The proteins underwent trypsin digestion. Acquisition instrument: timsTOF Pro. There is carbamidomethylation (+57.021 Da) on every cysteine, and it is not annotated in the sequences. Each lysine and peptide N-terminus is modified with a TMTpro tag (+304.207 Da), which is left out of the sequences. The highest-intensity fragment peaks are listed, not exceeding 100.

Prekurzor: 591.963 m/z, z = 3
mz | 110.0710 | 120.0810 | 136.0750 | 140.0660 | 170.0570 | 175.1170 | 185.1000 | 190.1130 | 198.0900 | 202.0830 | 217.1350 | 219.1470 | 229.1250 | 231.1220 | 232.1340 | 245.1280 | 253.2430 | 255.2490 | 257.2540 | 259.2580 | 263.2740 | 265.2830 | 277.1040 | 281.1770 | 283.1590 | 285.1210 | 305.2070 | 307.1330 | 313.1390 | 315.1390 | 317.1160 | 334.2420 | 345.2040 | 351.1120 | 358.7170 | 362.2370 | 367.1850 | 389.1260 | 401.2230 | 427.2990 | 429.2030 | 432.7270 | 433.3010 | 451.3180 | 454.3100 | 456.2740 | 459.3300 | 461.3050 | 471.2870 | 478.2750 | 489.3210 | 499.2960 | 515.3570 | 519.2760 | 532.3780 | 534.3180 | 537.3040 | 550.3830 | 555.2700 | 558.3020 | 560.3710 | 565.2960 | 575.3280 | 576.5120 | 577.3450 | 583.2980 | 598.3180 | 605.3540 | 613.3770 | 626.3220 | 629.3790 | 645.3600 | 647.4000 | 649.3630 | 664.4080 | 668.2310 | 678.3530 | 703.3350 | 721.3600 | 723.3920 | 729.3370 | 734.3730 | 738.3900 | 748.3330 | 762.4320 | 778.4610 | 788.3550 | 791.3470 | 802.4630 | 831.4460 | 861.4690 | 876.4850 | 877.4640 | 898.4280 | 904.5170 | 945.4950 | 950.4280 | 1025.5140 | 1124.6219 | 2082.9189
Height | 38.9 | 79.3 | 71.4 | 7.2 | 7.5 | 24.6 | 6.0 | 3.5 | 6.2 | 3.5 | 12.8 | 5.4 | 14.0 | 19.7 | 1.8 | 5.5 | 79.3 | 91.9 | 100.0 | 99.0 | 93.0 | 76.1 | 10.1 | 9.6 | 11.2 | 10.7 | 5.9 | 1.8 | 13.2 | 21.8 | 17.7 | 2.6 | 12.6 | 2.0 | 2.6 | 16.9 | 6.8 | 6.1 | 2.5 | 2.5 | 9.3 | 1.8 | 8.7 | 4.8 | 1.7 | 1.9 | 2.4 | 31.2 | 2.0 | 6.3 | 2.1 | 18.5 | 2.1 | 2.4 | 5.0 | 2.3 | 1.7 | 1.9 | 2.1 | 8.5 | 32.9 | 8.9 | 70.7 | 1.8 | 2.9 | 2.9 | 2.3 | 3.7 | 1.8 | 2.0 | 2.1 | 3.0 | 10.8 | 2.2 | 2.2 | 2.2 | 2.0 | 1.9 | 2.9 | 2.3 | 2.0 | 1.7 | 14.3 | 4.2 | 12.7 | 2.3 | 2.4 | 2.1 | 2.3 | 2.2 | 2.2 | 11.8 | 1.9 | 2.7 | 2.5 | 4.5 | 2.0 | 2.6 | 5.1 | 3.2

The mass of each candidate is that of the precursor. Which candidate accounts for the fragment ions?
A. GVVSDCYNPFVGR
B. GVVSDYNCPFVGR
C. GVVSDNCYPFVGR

Answer: C

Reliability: fairly high, 90%
Peak assignments: 120.0810 immonium F; 136.0750 immonium Y; 175.1170 y1; 334.2420 a1; 362.2370 b1; 433.3010 a2; 461.3050 b2; 478.2750 y4; 532.3780 a3; 558.3020 y5-17; 560.3710 b3; 575.3280 y5; 647.4000 b4; 721.3600 y6-17; 738.3900 y6; 762.4320 b5; 876.4850 b6; 898.4280 y7